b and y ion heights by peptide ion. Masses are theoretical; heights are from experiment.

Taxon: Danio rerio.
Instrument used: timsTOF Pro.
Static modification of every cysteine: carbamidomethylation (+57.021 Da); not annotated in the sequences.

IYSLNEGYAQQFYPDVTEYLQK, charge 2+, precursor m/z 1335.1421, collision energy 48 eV
388.255  66 [y3]; 551.319  87 [y4]; 591.314  57 [b5]; 680.361  96 [y5]; 720.356  100 [b6]; 777.378  21 [b7]; 781.409  28 [y6]; 940.441  51 [b8]; 995.504  23 [y8]; 1011.478  77 [b9]
1092.557  72 [y9]; 1139.537  19 [b10]; 1255.620  57 [y10]; 1414.664  40 [b12]; 1674.780  19 [b14]

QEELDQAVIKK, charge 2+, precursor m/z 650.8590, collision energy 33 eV
258.108  47 [b2]; 275.208  53 [y2]; 387.151  22 [b3]; 388.292  56 [y3]; 487.360  59 [y4]; 500.235  27 [b4]; 558.397  100 [y5]; 615.262  28 [b5]; 686.456  58 [y6]; 743.321  27 [b6]
801.483  89 [y7]; 814.358  6 [b7]; 913.426  22 [b8]; 914.567  59 [y8]; 1026.510  26 [b9]; 1043.609  42 [y9]; 1172.652  16 [y10]

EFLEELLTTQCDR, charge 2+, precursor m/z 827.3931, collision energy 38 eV
277.118  56 [b2]; 390.202  51 [b3]; 450.177  57 [y3]; 519.245  58 [b4]; 578.235  29 [y4]; 648.288  87 [b5]; 679.283  64 [y5]; 761.372  13 [b6]; 780.331  62 [y6]; 874.456  32 [b7]
893.415  100 [y7]; 975.503  32 [b8]; 1006.499  32 [y8]

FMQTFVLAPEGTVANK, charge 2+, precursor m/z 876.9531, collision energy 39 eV
261.156  8 [y2]; 279.116  12 [b2]; 332.193  9 [y3]; 407.175  14 [b3]; 431.261  11 [y4]; 508.222  8 [b4]; 532.309  11 [y5]; 589.330  5 [y6]; 655.291  9 [b5]; 718.373  7 [y7]
754.359  10 [b6]; 815.426  100 [y8]; 867.443  17 [b7]; 886.463  36 [y9]; 938.480  2 [b8]; 999.547  14 [y10]; 1098.615  14 [y11]; 1245.684  2 [y12]; 1346.731  5 [y13]